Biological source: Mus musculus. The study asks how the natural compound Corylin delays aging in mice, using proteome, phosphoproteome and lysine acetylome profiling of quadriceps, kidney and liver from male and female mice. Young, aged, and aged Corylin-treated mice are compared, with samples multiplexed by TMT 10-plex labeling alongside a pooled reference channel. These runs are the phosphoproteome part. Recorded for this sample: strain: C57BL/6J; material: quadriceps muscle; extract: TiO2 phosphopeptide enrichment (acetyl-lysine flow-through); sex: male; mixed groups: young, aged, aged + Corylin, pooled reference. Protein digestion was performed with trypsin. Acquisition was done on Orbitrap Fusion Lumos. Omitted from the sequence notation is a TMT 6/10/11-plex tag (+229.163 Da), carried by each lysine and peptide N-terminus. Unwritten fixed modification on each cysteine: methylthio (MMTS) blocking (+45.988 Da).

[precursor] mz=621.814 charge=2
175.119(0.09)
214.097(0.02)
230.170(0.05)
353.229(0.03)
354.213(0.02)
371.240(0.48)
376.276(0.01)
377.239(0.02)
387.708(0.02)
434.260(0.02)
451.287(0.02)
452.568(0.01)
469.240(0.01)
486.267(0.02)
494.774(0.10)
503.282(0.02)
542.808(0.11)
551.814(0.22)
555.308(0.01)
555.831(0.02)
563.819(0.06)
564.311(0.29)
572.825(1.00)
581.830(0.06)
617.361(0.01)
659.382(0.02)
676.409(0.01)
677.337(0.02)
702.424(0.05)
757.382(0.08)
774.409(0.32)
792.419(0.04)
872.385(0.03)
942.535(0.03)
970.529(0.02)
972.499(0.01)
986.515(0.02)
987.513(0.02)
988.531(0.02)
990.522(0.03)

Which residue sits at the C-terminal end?
That is arginine (R).

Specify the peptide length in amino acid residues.
8 residues in total.

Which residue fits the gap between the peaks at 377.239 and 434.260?
A gap of 57.021 fits glycine (G), residue mass 57.021.

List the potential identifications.
FGS[+79.9663]RDPVR, probability 0.99

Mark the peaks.
175.12 → y1
230.17 → intact tag
353.23 → y3-H2O
354.21 → y3-NH3
371.24 → y3
377.24 → b1
387.71 → b5-H3PO4++
434.26 → b2
469.24 → y4-NH3
486.27 → y4
503.28 → b3-H3PO4
572.83 → parent-H3PO4++
659.38 → b4-H3PO4
774.41 → b5-H3PO4
872.39 → b5
970.53 → b7-H3PO4

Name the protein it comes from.
Glycogen phosphorylase, muscle form (Pygm, Q9WUB3), residues 317 to 324.

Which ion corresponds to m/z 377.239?
Peak m/z 377.239 -> b1: the first residue (F), charge 1+.